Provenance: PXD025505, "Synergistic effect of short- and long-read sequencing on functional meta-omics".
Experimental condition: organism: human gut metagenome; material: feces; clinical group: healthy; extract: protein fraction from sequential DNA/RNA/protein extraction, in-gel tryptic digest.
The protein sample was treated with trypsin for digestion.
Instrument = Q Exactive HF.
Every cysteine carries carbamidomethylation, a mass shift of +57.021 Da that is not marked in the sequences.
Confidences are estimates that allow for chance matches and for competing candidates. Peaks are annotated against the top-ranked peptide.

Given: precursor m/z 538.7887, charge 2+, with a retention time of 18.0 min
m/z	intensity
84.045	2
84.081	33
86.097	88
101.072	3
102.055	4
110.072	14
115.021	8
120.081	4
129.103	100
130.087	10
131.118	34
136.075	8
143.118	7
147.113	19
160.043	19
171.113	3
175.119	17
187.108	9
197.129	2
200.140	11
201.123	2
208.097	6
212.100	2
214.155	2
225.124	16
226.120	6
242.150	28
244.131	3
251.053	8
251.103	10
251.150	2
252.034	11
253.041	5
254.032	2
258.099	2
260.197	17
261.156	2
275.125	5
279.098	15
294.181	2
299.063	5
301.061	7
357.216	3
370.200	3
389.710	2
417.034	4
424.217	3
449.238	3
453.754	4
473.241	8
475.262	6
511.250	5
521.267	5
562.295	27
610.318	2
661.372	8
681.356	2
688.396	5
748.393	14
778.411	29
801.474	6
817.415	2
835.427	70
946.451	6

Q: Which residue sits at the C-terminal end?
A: That is arginine (R).

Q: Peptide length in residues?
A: 11 residues in total.

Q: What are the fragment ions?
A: 84.045 -> imm. Q-NH3, 86.097 -> imm. L/I, 101.072 -> imm. Q, 175.119 -> y1, 214.155 -> a2, 225.124 -> b2-NH3, 242.150 -> b2, 473.241 -> y10-H2O^2, 475.262 -> y5, 562.295 -> y6, 748.393 -> y8, 817.415 -> y9-H2O, 835.427 -> y9, 946.451 -> y10-NH3

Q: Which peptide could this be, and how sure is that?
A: LQSSVSSAAAR
Match confidence: 99%

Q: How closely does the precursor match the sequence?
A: Calculation gives m/z 538.7884, hence an error of +0.6 ppm.

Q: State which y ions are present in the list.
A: y1, y5, y6, y8 and y9.

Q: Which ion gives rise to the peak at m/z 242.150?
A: The signal at m/z 242.150 is annotated b2: the first 2 residues (LQ), charge 1+.